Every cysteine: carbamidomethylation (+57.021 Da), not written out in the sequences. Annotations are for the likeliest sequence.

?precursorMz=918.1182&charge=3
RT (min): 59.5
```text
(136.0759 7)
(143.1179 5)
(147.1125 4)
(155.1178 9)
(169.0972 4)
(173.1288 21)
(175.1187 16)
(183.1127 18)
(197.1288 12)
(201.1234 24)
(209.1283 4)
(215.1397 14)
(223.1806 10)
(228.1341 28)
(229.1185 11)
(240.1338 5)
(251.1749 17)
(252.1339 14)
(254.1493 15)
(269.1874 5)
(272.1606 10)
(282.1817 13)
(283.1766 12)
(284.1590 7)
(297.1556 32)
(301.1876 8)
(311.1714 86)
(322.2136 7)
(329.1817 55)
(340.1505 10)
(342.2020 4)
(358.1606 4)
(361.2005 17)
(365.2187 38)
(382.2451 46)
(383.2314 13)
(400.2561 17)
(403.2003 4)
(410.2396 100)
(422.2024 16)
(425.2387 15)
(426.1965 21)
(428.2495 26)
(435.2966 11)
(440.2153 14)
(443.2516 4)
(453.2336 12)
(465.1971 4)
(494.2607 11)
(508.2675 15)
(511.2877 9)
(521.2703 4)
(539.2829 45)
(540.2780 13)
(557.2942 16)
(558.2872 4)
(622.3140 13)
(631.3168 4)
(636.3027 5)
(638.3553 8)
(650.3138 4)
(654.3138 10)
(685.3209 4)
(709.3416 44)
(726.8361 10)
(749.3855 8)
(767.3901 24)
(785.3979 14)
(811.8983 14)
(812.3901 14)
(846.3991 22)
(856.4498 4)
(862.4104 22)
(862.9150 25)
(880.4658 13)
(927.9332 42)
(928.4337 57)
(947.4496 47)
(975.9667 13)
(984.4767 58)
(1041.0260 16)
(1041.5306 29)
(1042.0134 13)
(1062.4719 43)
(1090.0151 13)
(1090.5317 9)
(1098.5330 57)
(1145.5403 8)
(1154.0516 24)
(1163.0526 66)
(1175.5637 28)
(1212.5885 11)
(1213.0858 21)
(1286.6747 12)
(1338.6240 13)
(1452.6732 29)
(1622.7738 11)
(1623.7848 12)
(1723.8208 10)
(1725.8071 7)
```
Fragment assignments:
mz,ion
136.0759,immonium Y
173.1288,int. TV-CO
175.1187,y1+
183.1127,int. TV-H2O
197.1288,int. LT-H2O
201.1234,int. TV
215.1397,int. LT
228.1341,b3+
229.1185,int. VE
254.1493,int. GLT-H2O
272.1606,int. GLT
301.1876,a4+
311.1714,b4-H2O+
329.1817,b4+
340.1505,int. EDL-H2O
342.2020,int. DLI
358.1606,int. EDL
361.2005,y2+
400.2561,a5+
403.2003,int. IMTG
410.2396,b5-H2O+
428.2495,b5+
443.2516,int. LTVE
508.2675,y3+
539.2829,b6-H2O+
557.2942,b6+
622.3140,y4+
654.3138,b7-H2O+
709.3416,y5+
726.8361,y11++
767.3901,b8-H2O+
785.3979,b8+
811.8983,y13++
846.3991,y6+
862.4104,y14++
862.9150,y14++ iso1
927.9332,y15++
928.4337,y15++ iso1
947.4496,y7+
975.9667,y16-NH3++
984.4767,y16++
1041.0260,y17++
1041.5306,y17++ iso1
1062.4719,y8+
1090.0151,y18-NH3++
1098.5330,y18++
1154.0516,y19-H2O++
1163.0526,y19++
1175.5637,y9+
1212.5885,y20++
1213.0858,y20++ iso1
1338.6240,y10+
1452.6732,y11+
1622.7738,y13+
1623.7848,y13+ iso1
1723.8208,y14+
Interpretation: GGLTVEDLIMTGINYLDTHSNFWR
Conf.: very strong, 99%
Next best: nothing close
Mods: none | Formula: C123H186N32O38S | Precursor error: +0.0 ppm | Matched intensity: 74% | From protein: Outer dynein arm-docking complex subunit 4 (ODAD4, Q96NG3) | Protein's organism: Homo sapiens

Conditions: Sampled organism(s): Homo sapiens. Protease for the digest: trypsin. Ion dissociation was performed by HCD.